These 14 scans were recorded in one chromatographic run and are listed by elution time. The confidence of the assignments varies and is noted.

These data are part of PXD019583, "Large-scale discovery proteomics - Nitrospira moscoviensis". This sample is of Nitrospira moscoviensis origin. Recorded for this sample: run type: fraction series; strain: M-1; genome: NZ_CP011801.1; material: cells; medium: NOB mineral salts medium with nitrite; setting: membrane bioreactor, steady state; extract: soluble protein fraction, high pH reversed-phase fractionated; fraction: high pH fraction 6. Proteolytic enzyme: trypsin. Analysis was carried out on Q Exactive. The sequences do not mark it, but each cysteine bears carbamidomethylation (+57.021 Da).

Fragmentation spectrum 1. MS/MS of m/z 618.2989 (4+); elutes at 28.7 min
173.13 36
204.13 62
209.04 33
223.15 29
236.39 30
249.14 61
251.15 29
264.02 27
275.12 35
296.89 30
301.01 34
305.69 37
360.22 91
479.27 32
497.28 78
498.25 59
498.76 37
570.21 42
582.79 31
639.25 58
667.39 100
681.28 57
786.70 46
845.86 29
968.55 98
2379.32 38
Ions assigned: 204.13 is y2 +GK, 360.22 is y4 +GV, 497.28 is y5 +H, 249.14 is y5++, 305.69 is y6++ +L, 667.39 is y7 +G, 968.55 is y10 +STI, 845.86 is b15++, 173.13 is a2, 223.15 is int. HI-CO, 251.15 is int. HI, 275.12 is int. HH
Assignment: ISGCHNSCAQHHISTIGLHGVGK
Probability correct: 90%
Formula: C102H164N36O32S2 | Precursor error: -3.6 ppm | Bond coverage: 7 of 22 | Source protein: Putative Sulfite reductase, contains SirA-like domain (NITMOv2_0334, A0A0K2G838) | Position in protein: 466-488 | Protein's organism: Nitrospira moscoviensis

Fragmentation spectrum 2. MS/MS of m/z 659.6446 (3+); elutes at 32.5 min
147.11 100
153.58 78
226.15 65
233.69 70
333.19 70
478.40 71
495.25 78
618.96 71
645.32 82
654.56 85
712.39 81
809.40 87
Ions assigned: 147.11 is y1 +K, 333.19 is y2 +W, 226.15 is b2 +KP
Assignment: KPEKPM[Oxidation]DPQAM[Oxidation]MEVWK
Probability correct: 20%
Lower-ranked matches: KPEKPMDPQAM[Oxidation]M[Oxidation]EVWK 20%; KPEKPM[Oxidation]DPQAMM[Oxidation]EVWK 15%

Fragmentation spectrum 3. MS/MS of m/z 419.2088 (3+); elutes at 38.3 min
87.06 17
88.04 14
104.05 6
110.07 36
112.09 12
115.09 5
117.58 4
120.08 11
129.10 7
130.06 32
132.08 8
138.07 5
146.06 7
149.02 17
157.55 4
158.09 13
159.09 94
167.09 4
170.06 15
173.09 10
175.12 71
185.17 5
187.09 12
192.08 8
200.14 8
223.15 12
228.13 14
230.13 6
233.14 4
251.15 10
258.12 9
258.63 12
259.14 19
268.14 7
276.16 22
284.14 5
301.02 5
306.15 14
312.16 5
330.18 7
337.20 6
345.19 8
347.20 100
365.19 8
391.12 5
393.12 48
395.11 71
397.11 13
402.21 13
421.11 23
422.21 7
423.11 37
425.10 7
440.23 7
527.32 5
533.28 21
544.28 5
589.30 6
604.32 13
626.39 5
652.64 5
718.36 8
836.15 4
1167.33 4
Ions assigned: nothing assigned
Assignment: unidentified

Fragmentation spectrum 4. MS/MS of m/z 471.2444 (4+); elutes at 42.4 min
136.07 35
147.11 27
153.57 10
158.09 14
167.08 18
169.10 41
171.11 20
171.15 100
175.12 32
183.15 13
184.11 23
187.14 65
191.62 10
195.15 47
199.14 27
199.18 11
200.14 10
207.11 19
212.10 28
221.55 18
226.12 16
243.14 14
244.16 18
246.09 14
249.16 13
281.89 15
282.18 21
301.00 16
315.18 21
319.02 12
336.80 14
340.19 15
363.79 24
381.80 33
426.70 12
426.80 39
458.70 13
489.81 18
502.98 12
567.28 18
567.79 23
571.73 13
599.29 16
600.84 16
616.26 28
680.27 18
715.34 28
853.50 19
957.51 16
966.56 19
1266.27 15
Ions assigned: 175.12 is y1 +R, 680.27 is y6, 458.70 is y8++ +HV, 599.29 is y11++ +PAL, 199.14 is b2 +VV, 853.50 is b8, 966.56 is b9 +L, 158.09 is y1-NH3, 315.18 is y3-CH4SO, 715.34 is y7-CH4SO, 426.70 is y8-CH4SO++, 171.15 is a2, 282.18 is int. PAL
Assignment: VVPNKFPALHVEGDM[Oxidation]GR
Probability correct: 90%
Formula: C83H132N24O24S | Precursor error: -4.4 ppm | Bond coverage: 6 of 16 | Source protein: Galactose-1-phosphate uridylyltransferase (galT, A0A0K2GGP8) | Position in protein: 74-90 | Protein's organism: Nitrospira moscoviensis

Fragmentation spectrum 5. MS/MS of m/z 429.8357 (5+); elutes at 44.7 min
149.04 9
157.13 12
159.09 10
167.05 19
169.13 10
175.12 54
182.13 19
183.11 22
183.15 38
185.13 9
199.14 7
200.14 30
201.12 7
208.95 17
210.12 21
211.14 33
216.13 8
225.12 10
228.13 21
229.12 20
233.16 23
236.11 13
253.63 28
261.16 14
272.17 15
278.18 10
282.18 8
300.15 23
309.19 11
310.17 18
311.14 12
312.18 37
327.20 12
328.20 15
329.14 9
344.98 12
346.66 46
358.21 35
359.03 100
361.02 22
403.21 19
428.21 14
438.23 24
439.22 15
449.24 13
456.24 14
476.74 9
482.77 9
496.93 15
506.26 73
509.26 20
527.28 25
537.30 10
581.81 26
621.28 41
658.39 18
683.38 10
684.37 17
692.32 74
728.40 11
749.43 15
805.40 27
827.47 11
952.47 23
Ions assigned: 175.12 is y1 +R, 312.18 is y2 +H, 449.24 is y3 +H, 225.12 is y3++, 506.26 is y4 +G, 253.63 is y4++, 621.28 is y5 +D, 692.32 is y6 +A, 346.66 is y6++, 805.40 is y7 +I, 403.21 is y7++, 952.47 is y8 +F, 476.74 is y8++, 581.81 is y10++ +PL, 228.13 is b2 +QV, 327.20 is b3 +V, 456.24 is b4 +E, 527.28 is b5 +A, 210.12 is b2-H2O, 309.19 is b3-H2O, 310.17 is b3-NH3, 438.23 is b4-H2O, 439.22 is b4-NH3, 200.14 is a2, 157.13 is int. AL-CO, 183.15 is int. PL-CO, 185.13 is int. AL, 199.14 is int. VV, 201.12 is int. VE-CO, 211.14 is int. PL, 216.13 is int. SK, 229.12 is int. VE, 233.16 is int. LF-CO, 261.16 is int. LF, 300.15 is int. VEA, 358.21 is int. PLF
Assignment: QVVEALQSKPLFIADGHHR
Probability correct: 99%
Formula: C96H153N29O27 | Precursor error: -3.2 ppm | Bond coverage: 13 of 18 | Source protein: DUF1015 domain-containing protein (NITMOv2_3738, A0A0K2GH05) | Position in protein: 205-223 | Protein's organism: Nitrospira moscoviensis

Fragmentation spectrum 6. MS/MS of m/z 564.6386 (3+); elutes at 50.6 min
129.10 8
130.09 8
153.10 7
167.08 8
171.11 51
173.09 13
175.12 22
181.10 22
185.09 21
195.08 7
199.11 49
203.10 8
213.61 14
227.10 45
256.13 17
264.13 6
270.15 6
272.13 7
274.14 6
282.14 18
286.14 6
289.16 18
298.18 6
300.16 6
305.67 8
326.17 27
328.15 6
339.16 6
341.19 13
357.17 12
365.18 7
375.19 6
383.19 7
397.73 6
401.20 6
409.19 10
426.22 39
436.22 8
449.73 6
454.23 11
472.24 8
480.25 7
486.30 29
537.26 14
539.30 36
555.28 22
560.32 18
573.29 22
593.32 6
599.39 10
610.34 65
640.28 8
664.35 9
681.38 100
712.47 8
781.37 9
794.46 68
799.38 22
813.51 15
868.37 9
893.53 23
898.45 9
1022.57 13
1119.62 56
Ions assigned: 175.12 is y1 +R, 289.16 is y2 +N, 426.22 is y3 +H, 213.61 is y3++, 539.30 is y4 +L, 270.15 is y4++, 610.34 is y5 +A, 305.67 is y5++, 681.38 is y6 +A, 341.19 is y6++, 794.46 is y7 +L, 397.73 is y7++, 893.53 is y8 +V, 1022.57 is y9 +E, 1119.62 is y10 +P, 560.32 is y10++, 199.11 is b2 +PT, 300.16 is b3 +T, 401.20 is b4 +T, 472.24 is b5 +A, 573.29 is b6 +T, 799.38 is b8 +PE, 898.45 is b9 +V, 272.13 is y2-NH3, 409.19 is y3-NH3, 593.32 is y5-NH3, 664.35 is y6-NH3, 181.10 is b2-H2O, 282.14 is b3-H2O, 383.19 is b4-H2O, 454.23 is b5-H2O, 555.28 is b6-H2O, 781.37 is b8-H2O, 171.11 is a2, 173.09 is int. TA, 185.09 is int. TT-H2O, 203.10 is int. TT, 227.10 is int. PE, 256.13 is int. TTA-H2O, 274.14 is int. TTA, 326.17 is int. PEV, 328.15 is int. TPE, 375.19 is int. TTTA
Assignment: PTTTATPEVLAALHNR
Probability correct: 99%
Formula: C73H122N22O24 | Precursor error: -3.7 ppm | Bond coverage: 14 of 15 | Source protein: Transketolase (Tktl, A0A0K2GG43) | Position in protein: 2-17 | Protein's organism: Nitrospira moscoviensis
Probable co-eluting peptide: TSQTLIPTLR, 2+, precursor 565.33. Ions: 486.30 is y4, 599.39 is y5, 712.47 is y6, 813.51 is y7

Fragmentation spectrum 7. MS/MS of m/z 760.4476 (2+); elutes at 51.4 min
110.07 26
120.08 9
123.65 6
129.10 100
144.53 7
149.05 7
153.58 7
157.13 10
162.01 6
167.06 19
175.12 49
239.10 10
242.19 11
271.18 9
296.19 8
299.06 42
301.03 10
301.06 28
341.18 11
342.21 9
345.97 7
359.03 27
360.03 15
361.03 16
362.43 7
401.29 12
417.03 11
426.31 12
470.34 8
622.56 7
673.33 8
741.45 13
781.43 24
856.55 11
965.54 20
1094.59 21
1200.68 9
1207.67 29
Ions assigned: 175.12 is y1 +R, 401.29 is y3 +LL, 781.43 is y6 +HQD, 1094.59 is y9 +EAI, 1207.67 is y10 +L, 271.18 is y2-NH3, 296.19 is b3-NH3, 157.13 is a2, 110.07 is immonium H
Assignment: ALKLEAIHQDLLR
Probability correct: 99%
Formula: C68H118N20O19 | Precursor error: -5.0 ppm | Bond coverage: 5 of 12 | Source protein: RCK C-terminal domain-containing protein (NITMOv2_2059, A0A0K2GBZ5) | Position in protein: 110-122 | Protein's organism: Nitrospira moscoviensis

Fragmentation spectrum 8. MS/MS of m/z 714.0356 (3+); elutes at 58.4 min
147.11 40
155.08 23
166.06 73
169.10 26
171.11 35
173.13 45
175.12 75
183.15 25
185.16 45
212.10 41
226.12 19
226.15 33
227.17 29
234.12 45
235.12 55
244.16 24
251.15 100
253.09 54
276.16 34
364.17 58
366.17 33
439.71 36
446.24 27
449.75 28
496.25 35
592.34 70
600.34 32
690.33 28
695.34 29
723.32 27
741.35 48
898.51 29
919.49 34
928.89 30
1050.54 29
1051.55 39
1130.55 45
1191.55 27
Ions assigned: 147.11 is y1 +K, 592.34 is y5, 919.49 is y8 +QQA, 1050.54 is y9 +M, 251.15 is b2 +IH, 366.17 is b3 +D, 496.25 is b8++, 226.12 is int. APG, 446.24 is int. PGYK
Assignment: IHDVFLEHVMQQAPGYKK
Probability correct: 90%
Formula: C98H150N26O26S | Precursor error: -4.0 ppm | Bond coverage: 7 of 17 | Source protein: Methylaspartate mutase (NITMOv2_3302, A0A0K2GFF6) | Position in protein: 248-265 | Protein's organism: Nitrospira moscoviensis

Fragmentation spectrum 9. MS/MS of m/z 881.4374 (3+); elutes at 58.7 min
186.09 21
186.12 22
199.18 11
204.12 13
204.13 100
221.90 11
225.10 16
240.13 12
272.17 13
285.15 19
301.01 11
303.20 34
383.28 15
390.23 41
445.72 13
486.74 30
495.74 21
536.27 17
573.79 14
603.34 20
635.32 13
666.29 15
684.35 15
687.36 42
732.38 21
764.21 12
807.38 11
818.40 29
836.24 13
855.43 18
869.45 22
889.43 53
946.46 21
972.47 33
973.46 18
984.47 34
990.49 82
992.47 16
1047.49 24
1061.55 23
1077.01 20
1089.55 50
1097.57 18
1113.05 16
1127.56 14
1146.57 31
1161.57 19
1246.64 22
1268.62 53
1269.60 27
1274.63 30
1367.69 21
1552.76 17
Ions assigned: nothing assigned
Assignment: no confident match

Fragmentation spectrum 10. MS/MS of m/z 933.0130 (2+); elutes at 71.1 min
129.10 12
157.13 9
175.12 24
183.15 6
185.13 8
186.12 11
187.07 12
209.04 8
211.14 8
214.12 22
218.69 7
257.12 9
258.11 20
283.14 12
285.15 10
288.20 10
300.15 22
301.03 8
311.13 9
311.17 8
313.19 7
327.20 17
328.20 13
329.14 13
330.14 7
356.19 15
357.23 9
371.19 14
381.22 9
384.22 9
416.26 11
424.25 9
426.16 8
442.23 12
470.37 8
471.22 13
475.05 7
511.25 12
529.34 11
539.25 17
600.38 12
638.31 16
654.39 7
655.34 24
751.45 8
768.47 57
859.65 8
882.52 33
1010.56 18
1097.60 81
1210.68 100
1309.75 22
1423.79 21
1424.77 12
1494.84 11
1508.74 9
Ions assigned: 175.12 is y1 +R, 288.20 is y2 +L, 416.26 is y3 +Q, 529.34 is y4 +L, 600.38 is y5 +A, 768.47 is y7 +PA, 882.52 is y8 +N, 1010.56 is y9 +Q, 1097.60 is y10 +S, 1210.68 is y11 +I, 1309.75 is y12 +V, 1423.79 is y13 +N, 1494.84 is y14 +A, 185.13 is b2 +LA, 300.15 is b3 +D, 371.19 is b4 +A, 442.23 is b5 +A, 655.34 is b7 +NV, 654.39 is y6-NH3, 751.45 is y7-NH3, 539.25 is b6-NH3, 638.31 is b7-NH3, 157.13 is a2, 186.12 is int. NV-CO, 187.07 is int. AD, 214.12 is int. NV, 257.12 is int. AAN, 258.11 is int. ADA, 283.14 is int. NPA, 285.15 is int. ANV, 313.19 is int. ALQ, 327.20 is int. NVI, 329.14 is int. ADAA, 330.14 is int. SQN, 356.19 is int. AANV, 384.22 is int. AALQ
Assignment: LADAANVISQNPAALQLR
Probability correct: 99%
Formula: C80H137N25O26 | Precursor error: -2.8 ppm | Bond coverage: 15 of 17 | Source protein: Protein QmcA (NITMOv2_0375, A0A0K2G754) | Position in protein: 202-219 | Protein's organism: Nitrospira moscoviensis

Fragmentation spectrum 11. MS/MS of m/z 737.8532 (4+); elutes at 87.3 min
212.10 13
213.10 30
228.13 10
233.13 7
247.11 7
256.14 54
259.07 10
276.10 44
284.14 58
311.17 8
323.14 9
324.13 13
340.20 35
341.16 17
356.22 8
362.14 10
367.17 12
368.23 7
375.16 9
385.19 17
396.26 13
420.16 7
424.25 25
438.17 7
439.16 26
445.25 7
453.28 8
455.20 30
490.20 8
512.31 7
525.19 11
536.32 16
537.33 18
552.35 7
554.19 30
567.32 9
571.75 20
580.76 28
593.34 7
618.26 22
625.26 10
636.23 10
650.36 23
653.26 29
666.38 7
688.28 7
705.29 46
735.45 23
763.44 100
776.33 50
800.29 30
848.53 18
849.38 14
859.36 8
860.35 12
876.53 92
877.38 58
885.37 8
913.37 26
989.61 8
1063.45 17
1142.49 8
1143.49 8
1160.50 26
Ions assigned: 213.10 is y2 +GH, 341.16 is y3 +Q, 455.20 is y4 +N, 618.26 is y5 +Y, 705.29 is y6 +S, 776.33 is y7 +A, 877.38 is y8 +T, 1063.45 is y9 +W, 1160.50 is y10 +P, 580.76 is y10++, 276.10 is b2 +M[Oxidation]Q, 439.16 is b3 +Y, 554.19 is b4 +D, 653.26 is b5 +V, 800.29 is b6 +M[Oxidation], 913.37 is b7 +I, 323.14 is y3-H2O, 324.13 is y3-NH3, 438.17 is y4-NH3, 859.36 is y8-H2O, 860.35 is y8-NH3, 1142.49 is y10-H2O, 571.75 is y10-H2O++, 212.10 is b2-CH4SO, 259.07 is b2-NH3, 375.16 is b3-CH4SO, 636.23 is b5-NH3, 849.38 is b7-CH4SO, 625.26 is a5, 228.13 is int. GGL, 247.11 is int. VM[Oxidation], 256.14 is int. PW-CO, 284.14 is int. PW, 311.17 is int. PVGG, 340.20 is int. PGGK, 362.14 is int. DVM[Oxidation], 367.17 is int. PWT-H2O, 385.19 is int. PWT, 424.25 is int. PVGGL, 536.32 is int. PGGKPV, 537.33 is int. PVGGLI, 1143.49 is y10-H2O iso1
Assignment: M[Oxidation]QYDVM[Oxidation]IPGGKPVGGLIPWTASYNQGH
Probability correct: 99%
Formula: C132H198N34O39S2 | Precursor error: -5.4 ppm | Bond coverage: 15 of 26 | Source protein: Uncharacterized protein (NITMOv2_4475, A0A0K2GIZ3) | Position in protein: 192-218 | Protein's organism: Nitrospira moscoviensis

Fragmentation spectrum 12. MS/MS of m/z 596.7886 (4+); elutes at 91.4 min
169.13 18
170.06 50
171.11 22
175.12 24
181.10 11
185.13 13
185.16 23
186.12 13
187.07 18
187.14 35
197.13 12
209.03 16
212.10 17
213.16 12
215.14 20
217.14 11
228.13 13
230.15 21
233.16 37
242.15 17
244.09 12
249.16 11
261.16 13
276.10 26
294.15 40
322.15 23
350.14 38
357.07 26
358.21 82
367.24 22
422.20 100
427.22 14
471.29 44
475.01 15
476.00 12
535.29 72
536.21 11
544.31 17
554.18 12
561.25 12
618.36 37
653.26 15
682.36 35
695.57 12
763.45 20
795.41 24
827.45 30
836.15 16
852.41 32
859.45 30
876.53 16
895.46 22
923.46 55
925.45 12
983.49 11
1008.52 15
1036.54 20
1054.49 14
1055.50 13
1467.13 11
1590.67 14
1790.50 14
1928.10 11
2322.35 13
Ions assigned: 294.15 is y2 +M[Oxidation]K, 422.20 is y4 +GA, 535.29 is y5 +L, 682.36 is y6 +F, 859.45 is y16++, 187.07 is b2 +AD, 536.21 is b4 +YW, 230.15 is y2-CH4SO, 358.21 is y4-CH4SO, 471.29 is y5-CH4SO, 618.36 is y6-CH4SO, 827.45 is y16-CH4SO++, 242.15 is int. GAL, 244.09 is int. DGA, 276.10 is int. GAM[Oxidation], 367.24 is int. PLR
Assignment: ADYWMPLRPESDGALFLGAM[Oxidation]K
Probability correct: 90%
Formula: C108H162N26O31S2 | Precursor error: -3.7 ppm | Bond coverage: 7 of 20 | Source protein: Putative Nitrite oxidoreductase, alpha subunit (NITMOv2_4538, A0A0K2GJY5) | Position in protein: 345-365 | Protein's organism: Nitrospira moscoviensis

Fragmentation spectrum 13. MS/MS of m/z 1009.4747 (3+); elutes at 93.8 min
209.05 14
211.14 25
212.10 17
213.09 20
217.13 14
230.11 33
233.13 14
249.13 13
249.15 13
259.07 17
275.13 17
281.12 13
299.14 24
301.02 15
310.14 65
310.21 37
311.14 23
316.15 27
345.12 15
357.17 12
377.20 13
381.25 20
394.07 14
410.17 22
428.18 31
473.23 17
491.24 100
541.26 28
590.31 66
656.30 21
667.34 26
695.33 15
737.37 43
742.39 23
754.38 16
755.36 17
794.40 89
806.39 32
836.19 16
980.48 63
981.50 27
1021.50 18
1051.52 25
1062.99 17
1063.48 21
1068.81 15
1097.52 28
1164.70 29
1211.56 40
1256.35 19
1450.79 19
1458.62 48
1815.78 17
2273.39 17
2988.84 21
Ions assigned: nothing assigned
Assignment: unknown

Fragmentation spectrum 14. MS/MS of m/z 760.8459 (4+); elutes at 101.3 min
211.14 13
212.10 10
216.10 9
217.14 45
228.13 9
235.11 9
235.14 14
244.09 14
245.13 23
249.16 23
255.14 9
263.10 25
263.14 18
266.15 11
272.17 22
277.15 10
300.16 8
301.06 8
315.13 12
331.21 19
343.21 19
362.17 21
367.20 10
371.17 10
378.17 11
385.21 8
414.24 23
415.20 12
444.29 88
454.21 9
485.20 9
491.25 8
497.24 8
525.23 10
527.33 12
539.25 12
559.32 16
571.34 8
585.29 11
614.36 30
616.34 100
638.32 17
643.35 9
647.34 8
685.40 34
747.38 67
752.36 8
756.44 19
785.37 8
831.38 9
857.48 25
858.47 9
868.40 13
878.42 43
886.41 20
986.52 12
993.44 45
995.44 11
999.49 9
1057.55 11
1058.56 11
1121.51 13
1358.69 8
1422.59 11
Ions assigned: 331.21 is y3 +GVR, 444.29 is y4 +L, 559.32 is y5 +D, 616.34 is y6 +G, 747.38 is y7 +M, 878.42 is y8 +M, 993.44 is y9 +D, 1121.51 is y10 +Q, 1422.59 is y13 +DDA, 245.13 is b2 +IM, 643.35 is b6, 415.20 is b4-H2O, 785.37 is b7-H2O, 886.41 is b8-H2O, 999.49 is b9-H2O, 217.14 is a2, 211.14 is int. PI, 216.10 is int. SQ, 244.09 is int. QD, 300.16 is int. IEG, 315.13 is int. DAQ, 371.17 is int. PIC, 385.21 is int. DLGV
Assignment: IMTSPICTIEGSQTVDDAQDMMGDLGVR
Probability correct: 90%
Formula: C123H206N34O47S4 | Precursor error: -3.7 ppm | Bond coverage: 11 of 27 | Source protein: CBS domain-containing protein (NITMOv2_1735, A0A0K2GB32) | Position in protein: 73-100 | Protein's organism: Nitrospira moscoviensis